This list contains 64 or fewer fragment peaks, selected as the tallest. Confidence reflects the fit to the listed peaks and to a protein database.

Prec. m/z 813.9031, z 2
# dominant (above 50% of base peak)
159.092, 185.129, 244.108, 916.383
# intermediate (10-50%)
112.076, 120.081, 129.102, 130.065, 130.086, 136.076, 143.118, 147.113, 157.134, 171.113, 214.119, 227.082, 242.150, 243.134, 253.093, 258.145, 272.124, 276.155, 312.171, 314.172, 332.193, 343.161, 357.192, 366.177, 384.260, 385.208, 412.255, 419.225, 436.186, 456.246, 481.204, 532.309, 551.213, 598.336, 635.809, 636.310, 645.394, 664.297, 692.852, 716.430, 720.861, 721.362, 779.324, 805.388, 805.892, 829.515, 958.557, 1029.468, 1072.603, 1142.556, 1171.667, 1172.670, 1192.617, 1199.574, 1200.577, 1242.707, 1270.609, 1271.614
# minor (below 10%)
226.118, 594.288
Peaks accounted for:
* 129.102 = y1-H2O
* 130.086 = y1-NH3
* 143.118 = int. GL-CO
* 147.113 = y1
* 157.134 = int. LA-CO
* 159.092 = immonium W
* 171.113 = int. GL
* 185.129 = int. LA
* 242.150 = int. GLA
* 244.108 = b2
* 253.093 = int. HD
* 258.145 = y2-H2O
* 276.155 = y2
* 357.192 = b3
* 366.177 = int. LHD
* 436.186 = y3
* 481.204 = int. HDID
* 551.213 = y4
* 598.336 = b6
* 635.809 = y11^2+
* 636.310 = y11^2+ 13C
* 664.297 = y5
* 720.861 = y13^2+
* 721.362 = y13^2+ 13C
* 779.324 = y6
* 805.388 = prec-NH3^2+
* 805.892 = prec-NH3^2+ 13C
* 916.383 = y7
* 1029.468 = y8
* 1142.556 = y9
* 1199.574 = y10
* 1200.577 = y10 13C
* 1270.609 = y11
* 1271.614 = y11 13C
Putative peptide: WGLAGLLHDIDC[Carbamidomethyl]EK, probability 0.99
PTMs: carbamidomethylation on C12 | Backbone bonds with an ion: 13 of 13 | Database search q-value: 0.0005 | Source protein: Metal dependent phosphohydrolase (Cthe_0145, A3DBQ7) | Protein positions: 44-57 | Measured neutral mass: 1625.792 Da | Order taken from the database: none

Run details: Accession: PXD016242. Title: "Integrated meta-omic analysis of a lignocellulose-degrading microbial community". Sample conditions: organism: SEM1b microbial consortium (Ruminiclostridium thermocellum, Coprothermobacter proteolyticus, Methanothermobacter thermautotrophicus and others); material: cells from culture; medium: spruce cellulose medium; time: 13 h. enzyme=trypsin. How were the spectra acquired? On Q Exactive, using HCD.